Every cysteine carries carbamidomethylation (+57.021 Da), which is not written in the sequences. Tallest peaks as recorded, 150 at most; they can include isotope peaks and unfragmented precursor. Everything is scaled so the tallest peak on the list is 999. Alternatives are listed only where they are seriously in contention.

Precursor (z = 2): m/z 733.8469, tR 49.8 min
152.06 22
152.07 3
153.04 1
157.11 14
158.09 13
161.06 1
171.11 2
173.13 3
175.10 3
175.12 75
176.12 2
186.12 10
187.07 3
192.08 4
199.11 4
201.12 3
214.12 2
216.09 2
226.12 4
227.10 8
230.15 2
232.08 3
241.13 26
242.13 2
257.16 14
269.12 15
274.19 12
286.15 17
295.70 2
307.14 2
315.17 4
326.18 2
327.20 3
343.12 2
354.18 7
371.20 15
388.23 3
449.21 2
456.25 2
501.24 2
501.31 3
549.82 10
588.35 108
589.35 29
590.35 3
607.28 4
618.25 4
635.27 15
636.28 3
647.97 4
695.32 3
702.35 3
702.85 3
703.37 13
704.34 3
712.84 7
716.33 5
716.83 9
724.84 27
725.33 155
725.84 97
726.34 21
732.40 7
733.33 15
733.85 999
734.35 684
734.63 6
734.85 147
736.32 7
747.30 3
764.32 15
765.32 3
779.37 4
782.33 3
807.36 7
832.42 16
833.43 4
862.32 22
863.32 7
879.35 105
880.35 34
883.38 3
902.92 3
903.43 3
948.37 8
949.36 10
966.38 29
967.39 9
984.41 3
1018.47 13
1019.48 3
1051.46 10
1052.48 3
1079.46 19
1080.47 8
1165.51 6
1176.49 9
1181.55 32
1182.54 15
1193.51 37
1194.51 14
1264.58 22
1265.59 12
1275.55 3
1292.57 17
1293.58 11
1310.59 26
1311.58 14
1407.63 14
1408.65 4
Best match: REYGEEDSLNVR (confidence 99%)
Mods: none | Elemental formula: C60H95N19O24 | Matched intensity: 93% | Bond coverage: 10 of 11 | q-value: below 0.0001 | Protein match: Biotin carboxyl carrier protein of acetyl-CoA carboxylase (accB, Q5LUP2) | Organism: Ruegeria pomeroyi | Neutral mass: 1465.679 Da | Stretches of unproven order: G4-E5
Peak labels: 157.11 y1-H2O+ | 158.09 y1-NH3+ | 173.13 SL-CO internal | 175.12 y1+ | 176.12 y1+ M+1 | 186.12 NV-CO internal | 187.07 GE internal | 201.12 SL internal | 214.12 NV internal | 257.16 y2-NH3+ | 269.12 b2-NH3+ | 274.19 y2+ | 286.15 b2+ | 315.17 SLN internal | 327.20 LNV internal | 371.20 y3-NH3+ | 388.23 y3+ | 449.21 b3+ | 501.31 y4+ | 588.35 y5+ | 589.35 y5+ M+1 | 590.35 y5+ M+2 | 607.28 a5+ | 618.25 b5-NH3+ | 635.27 b5+ | 636.28 b5+ M+1 | 703.37 y6+ | 724.84 p-H2O++ | 725.33 p-NH3++ | 725.84 p-NH3++ M+1 | 726.34 p-NH3++ M+2 | 733.85 p++ | 734.35 p++ M+1 | 734.85 p++ M+2 | 736.32 a6+ | 747.30 b6-NH3+ | 764.32 b6+ | 765.32 b6+ M+1 | 832.42 y7+ | 833.43 y7+ M+1 | 862.32 b7-NH3+ | 863.32 b7-NH3+ M+1 | 879.35 b7+ | 880.35 b7+ M+1 | 948.37 b8-H2O+ | 949.36 b8-NH3+ | 966.38 b8+ | 967.39 b8+ M+1 | 1018.47 y9+ | 1019.48 y9+ M+1 | 1051.46 a9+ | 1079.46 b9+ | 1080.47 b9+ M+1 | 1165.51 a10+ | 1176.49 b10-NH3+ | 1181.55 y10+ | 1182.54 y10+ M+1 | 1193.51 b10+ | 1194.51 b10+ M+1 | 1264.58 a11+ | 1265.59 a11+ M+1 | 1275.55 b11-NH3+ | 1292.57 b11+ | 1293.58 b11+ M+1 | 1310.59 y11+ | 1311.58 y11+ M+1

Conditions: Species in the dataset: Alteromonas macleodii and Ruegeria pomeroyi DSS-3. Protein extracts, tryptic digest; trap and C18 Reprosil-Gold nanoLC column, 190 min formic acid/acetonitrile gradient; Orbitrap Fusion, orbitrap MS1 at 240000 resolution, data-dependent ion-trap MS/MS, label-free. enzyme=trypsin. The experiment used Orbitrap Fusion as its mass spectrometer.